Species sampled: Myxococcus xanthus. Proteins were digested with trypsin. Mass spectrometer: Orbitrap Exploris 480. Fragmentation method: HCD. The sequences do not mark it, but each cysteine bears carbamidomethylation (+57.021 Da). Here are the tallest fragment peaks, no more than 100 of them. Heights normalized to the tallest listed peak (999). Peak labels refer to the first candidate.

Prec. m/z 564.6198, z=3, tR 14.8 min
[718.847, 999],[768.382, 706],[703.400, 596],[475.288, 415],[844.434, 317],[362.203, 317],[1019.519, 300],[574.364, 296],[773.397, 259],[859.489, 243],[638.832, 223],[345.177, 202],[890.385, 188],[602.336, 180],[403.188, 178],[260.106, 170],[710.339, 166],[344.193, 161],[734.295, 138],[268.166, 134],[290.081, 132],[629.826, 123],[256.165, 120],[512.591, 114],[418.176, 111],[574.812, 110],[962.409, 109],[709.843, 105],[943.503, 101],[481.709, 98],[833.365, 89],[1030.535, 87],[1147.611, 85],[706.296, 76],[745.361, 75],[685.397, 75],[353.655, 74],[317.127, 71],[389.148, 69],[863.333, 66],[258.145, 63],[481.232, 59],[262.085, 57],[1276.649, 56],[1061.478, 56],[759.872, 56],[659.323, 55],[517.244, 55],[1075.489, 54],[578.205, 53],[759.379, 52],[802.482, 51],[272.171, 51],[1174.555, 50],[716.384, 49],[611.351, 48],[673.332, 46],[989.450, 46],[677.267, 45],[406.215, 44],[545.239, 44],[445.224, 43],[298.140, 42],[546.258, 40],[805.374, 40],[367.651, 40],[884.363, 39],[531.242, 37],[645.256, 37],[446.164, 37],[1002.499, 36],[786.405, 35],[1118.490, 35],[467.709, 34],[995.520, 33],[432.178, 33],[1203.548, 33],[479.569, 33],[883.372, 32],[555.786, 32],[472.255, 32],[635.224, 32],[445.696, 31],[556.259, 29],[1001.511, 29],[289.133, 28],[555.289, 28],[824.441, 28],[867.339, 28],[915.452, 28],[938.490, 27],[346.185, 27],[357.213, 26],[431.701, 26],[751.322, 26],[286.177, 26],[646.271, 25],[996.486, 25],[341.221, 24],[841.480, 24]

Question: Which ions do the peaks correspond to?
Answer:
m/z 362.203: y3
m/z 475.288: y4
m/z 703.400: y6
m/z 859.489: y8
m/z 1019.519: y9
m/z 1147.611: y10
m/z 1276.649: y11
m/z 638.832: y11++
m/z 718.847: y12++
m/z 479.569: y12+++
m/z 768.382: y13++
m/z 512.591: y13+++
m/z 256.165: b3
m/z 545.239: b5
m/z 673.332: b6
m/z 833.365: b7
m/z 890.385: b8
m/z 445.696: b8++
m/z 989.450: b9
m/z 1118.490: b10
m/z 344.193: y3-H2O
m/z 345.177: y3-NH3
m/z 841.480: y8-H2O
m/z 1001.511: y9-H2O
m/z 1002.499: y9-NH3
m/z 629.826: y11-H2O++
m/z 709.843: y12-H2O++
m/z 710.339: y12-NH3++
m/z 759.379: y13-H2O++
m/z 759.872: y13-NH3++
m/z 517.244: a5
m/z 805.374: a7
m/z 258.145: int EK
m/z 260.106: int VC
m/z 262.085: int CE-CO
m/z 289.133: int KC
m/z 290.081: int CE
m/z 317.127: int CGV
m/z 341.221: int VIQ
m/z 389.148: int VCE
m/z 418.176: int CEK
m/z 445.224: int KCGV
m/z 578.205: int CEKC

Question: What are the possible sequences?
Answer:
* GVVCEKCGVEVIQSK (0.99)
Likely co-fragmented peptide: VSVAGNPVCVK, 2+, precursor 565.30. Ions: b3 286.177, b4 357.213, y3 406.215, y5 602.336, y7 773.397, y8 844.434, y9 943.503, y10 1030.535